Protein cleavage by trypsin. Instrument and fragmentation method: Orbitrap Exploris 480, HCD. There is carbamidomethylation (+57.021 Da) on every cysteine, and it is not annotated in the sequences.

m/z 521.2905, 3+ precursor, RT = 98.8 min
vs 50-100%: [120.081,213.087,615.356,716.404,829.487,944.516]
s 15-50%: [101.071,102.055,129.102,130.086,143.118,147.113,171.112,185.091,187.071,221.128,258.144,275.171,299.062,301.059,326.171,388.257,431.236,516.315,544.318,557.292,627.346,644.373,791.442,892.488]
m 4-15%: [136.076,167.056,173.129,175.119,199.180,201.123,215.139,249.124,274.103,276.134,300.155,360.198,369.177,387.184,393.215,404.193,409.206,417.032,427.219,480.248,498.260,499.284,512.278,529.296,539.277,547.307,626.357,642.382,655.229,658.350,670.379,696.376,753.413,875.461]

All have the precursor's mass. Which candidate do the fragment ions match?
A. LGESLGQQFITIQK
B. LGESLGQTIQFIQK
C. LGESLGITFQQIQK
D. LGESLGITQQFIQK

C
The b and y ions that match come to 8 for A, 8 for B, 13 for C and 11 for D.

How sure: 99%
Peak identities: [(101.071, "imm(Q)"), (102.055, "imm(E)"), (120.081, "imm(F)"), (129.102, "y_1-H2O"), (130.086, "y_1-NH3"), (143.118, "a_2"), (147.113, "y_1"), (171.112, "b_2"), (258.144, "y_2-NH3"), (274.103, "int. GES"), (275.171, "y_2"), (300.155, "b_3"), (369.177, "b_4-H2O"), (387.184, "b_4"), (388.257, "y_3"), (404.193, "int. FQQ"), (499.284, "y_4-NH3"), (516.315, "y_4"), (529.296, "a_6"), (539.277, "b_6-H2O"), (557.292, "b_6"), (627.346, "y_5-NH3"), (642.382, "a_7"), (644.373, "y_5"), (670.379, "b_7"), (696.376, "y_12^2"), (753.413, "b_8-H2O"), (791.442, "y_6"), (875.461, "y_7-NH3"), (892.488, "y_7")]